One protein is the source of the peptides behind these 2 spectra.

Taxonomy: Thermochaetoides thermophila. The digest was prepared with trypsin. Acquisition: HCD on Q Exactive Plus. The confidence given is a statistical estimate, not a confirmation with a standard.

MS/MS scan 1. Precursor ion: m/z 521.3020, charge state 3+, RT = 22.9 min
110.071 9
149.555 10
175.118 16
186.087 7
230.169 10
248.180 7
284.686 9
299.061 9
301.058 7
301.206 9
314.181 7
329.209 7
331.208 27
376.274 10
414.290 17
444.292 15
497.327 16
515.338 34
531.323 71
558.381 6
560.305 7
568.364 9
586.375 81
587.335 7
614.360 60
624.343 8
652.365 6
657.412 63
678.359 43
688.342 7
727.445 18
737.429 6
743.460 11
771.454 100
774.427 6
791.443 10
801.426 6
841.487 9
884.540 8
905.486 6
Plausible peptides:
1. (tmt)-AITAANIM(ox)SIGVR [99%]
Interpreted peaks:
110.071 9 ?
149.555 10 ?
175.118 16 y1
186.087 7 internal-AN
230.169 10 whole tag
248.180 7 ?
284.686 9 ?
299.061 9 ?
301.058 7 ?
301.206 9 b1
314.181 7 y3-17
329.209 7 ?
331.208 27 y3
376.274 10 ?
414.290 17 b2
444.292 15 y4
497.327 16 b3-18
515.338 34 b3
531.323 71 y5
558.381 6 a4
560.305 7 ?
568.364 9 b4-18
586.375 81 b4
587.335 7 ?
614.360 60 y6-64
624.343 8 ?
652.365 6 ?
657.412 63 b5
678.359 43 y6
688.342 7 ?
727.445 18 y7-64
737.429 6 ?
743.460 11 a6
771.454 100 b6
774.427 6 ?
791.443 10 y7
801.426 6 ?
841.487 9 y8-64
884.540 8 b7
905.486 6 y8

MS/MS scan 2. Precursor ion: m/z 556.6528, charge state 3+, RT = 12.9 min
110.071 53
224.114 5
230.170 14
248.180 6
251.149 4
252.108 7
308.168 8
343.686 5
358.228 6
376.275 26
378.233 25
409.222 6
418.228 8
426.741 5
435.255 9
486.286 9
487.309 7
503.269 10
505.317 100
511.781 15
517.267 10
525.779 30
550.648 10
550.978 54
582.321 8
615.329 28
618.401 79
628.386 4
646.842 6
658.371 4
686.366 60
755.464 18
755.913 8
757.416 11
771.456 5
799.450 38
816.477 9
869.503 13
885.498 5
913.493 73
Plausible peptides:
1. (tmt)-QQEAINHLEK(tmt) [99%]
Interpreted peaks:
110.071 53 imm H
224.114 5 internal-NH-28
230.170 14 whole tag
248.180 6 ?
251.149 4 internal-HL
252.108 7 internal-NH
308.168 8 ?
343.686 5 ?
358.228 6 b1
376.275 26 y1
378.233 25 y4(2+)
409.222 6 ?
418.228 8 ?
426.741 5 y5-17(2+)
435.255 9 y5(2+)
486.286 9 b2
487.309 7 y2-18
503.269 10 ?
505.317 100 y2
511.781 15 ?
517.267 10 b7-17(2+)
525.779 30 b7(2+)
550.648 10 precursor-18(3+)
550.978 54 precursor-17(3+)
582.321 8 b8(2+)
615.329 28 b3
618.401 79 y3
628.386 4 ?
646.842 6 b9(2+)
658.371 4 a4
686.366 60 b4
755.464 18 y4
755.913 8 ?
757.416 11 ?
771.456 5 a5
799.450 38 b5
816.477 9 ?
869.503 13 y5
885.498 5 a6
913.493 73 b6

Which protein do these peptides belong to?
Proteasome alpha-type subunits domain-containing protein (CTHT_0063920, G0SEJ0, Chaetomium thermophilum).

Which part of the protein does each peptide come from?
AITAANIMSIGVR (29-41), QQEAINHLEK (170-179).

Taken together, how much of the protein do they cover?
Coverage = 23/254 residues = 9%.